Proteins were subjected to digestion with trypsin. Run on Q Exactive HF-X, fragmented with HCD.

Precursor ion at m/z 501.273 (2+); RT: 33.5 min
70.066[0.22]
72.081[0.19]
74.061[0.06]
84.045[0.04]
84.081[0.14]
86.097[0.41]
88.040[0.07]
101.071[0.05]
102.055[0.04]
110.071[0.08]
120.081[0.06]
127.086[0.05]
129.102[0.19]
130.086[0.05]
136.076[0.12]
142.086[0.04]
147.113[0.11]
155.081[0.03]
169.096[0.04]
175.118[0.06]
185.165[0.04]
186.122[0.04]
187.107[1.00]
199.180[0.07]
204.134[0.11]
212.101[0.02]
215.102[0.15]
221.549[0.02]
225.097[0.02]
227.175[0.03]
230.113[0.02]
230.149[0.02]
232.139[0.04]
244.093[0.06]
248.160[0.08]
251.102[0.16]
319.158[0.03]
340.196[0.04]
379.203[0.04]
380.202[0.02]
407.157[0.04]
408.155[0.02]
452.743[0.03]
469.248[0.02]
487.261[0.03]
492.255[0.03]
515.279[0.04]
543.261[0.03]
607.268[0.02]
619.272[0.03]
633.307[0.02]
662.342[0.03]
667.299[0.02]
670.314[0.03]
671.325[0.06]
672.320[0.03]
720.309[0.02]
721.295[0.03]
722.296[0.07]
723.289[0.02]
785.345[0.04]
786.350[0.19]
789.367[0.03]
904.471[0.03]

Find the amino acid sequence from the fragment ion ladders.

The precursor's neutral mass is 1000.531 Da, given m/z 501.273 and charge 2+.

y series, read from the C-terminus, starting from water plus a proton (19.018):
y1 147.113: +128.095 = K
y2 204.134: +57.021 = G
y3 319.158: +115.024 = D
y5 515.279: +196.121 = maybe P + V; order not shown
y6 662.342: +147.063 = F
y ion 904.471: +242.129 = maybe E + L/I, or K + N; order not shown
Difference between MH+ and the last y ion: 97.07 = P

b series from the N-terminal end, starting value H+ (1.007):
b2 155.081: +154.074 = maybe G + P; order not shown
b3 212.101: +57.020 = G
b4 340.196: +128.095 = K
b5 487.261: +147.065 = F

The complement of y 904.471 lies 57.01 from b 155.081: G

Result: PGGKF[196.121]DGK, incomplete where a mass is shown.

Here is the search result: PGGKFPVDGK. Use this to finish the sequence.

The gap of 196.121 is PV, calculated 196.121.
Whole peptide: calculated 1000.534 Da, measured 1000.531.

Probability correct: 0.99
Explained peaks: y1 147.113, y2 204.134, y3 319.158, y5 515.279, y6 662.342, y9 904.471, y9^2+ 452.743, b2 155.081, b3 212.101, b4 340.196, b5 487.261, y1-H2O 129.102, y1-NH3 130.086, y2-H2O 186.122, y2-NH3 187.107, b5-H2O 469.248, a2 127.086, internal VD 215.102, imm. P 70.066, imm. V 72.081, imm. K-NH3 84.081, imm. D 88.040, imm. F 120.081